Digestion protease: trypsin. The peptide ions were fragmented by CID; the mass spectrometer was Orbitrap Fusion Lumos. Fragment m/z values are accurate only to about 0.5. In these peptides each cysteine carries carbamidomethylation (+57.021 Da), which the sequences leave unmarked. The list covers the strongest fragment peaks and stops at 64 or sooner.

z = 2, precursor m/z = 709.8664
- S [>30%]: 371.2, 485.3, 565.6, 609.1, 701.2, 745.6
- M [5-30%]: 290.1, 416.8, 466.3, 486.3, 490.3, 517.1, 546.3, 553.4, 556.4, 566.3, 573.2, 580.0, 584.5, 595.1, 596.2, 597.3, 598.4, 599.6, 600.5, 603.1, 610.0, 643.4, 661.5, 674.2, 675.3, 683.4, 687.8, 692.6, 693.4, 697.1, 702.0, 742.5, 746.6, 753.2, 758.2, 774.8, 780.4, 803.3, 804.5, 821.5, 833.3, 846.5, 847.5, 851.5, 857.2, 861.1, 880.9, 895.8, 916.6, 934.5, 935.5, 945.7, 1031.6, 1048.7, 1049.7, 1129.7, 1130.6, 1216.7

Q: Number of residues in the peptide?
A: The peptide has 12 residues.

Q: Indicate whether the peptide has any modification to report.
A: Modifications to report: none.

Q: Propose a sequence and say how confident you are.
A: {"AMSPWTFINPVR": 0.99}

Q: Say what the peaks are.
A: {"371.2": "y3", "485.3": "y4", "598.4": "y5", "745.6": "y6", "846.5": "y7", "517.1": "y8^2", "1129.7": "y9", "565.6": "y9^2", "1216.7": "y10", "609.1": "y10^2", "290.1": "b3", "573.2": "b5", "674.2": "b6", "821.5": "b7", "934.5": "b8", "1048.7": "b9", "803.3": "b7-H2O", "701.2": "precursor-H2O^2", "486.3": "y4 M+1", "746.6": "y6 M+1", "804.5": "b7-H2O M+1", "1130.6": "y9 M+1"}

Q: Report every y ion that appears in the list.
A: y3, y4, y5, y6, y7, y8, y9 and y10.

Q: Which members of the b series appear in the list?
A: b3, b5, b6, b7, b8 and b9.

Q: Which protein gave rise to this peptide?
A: Cell envelope-related transcriptional attenuator (H641_06940, U1GGK9), residues 360 to 371; the same sequence is also encoded elsewhere (other genes: 2).

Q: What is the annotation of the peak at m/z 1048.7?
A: For m/z 1048.7, the assignment is b9: the first 9 residues (AMSPWTFIN), charge 1+.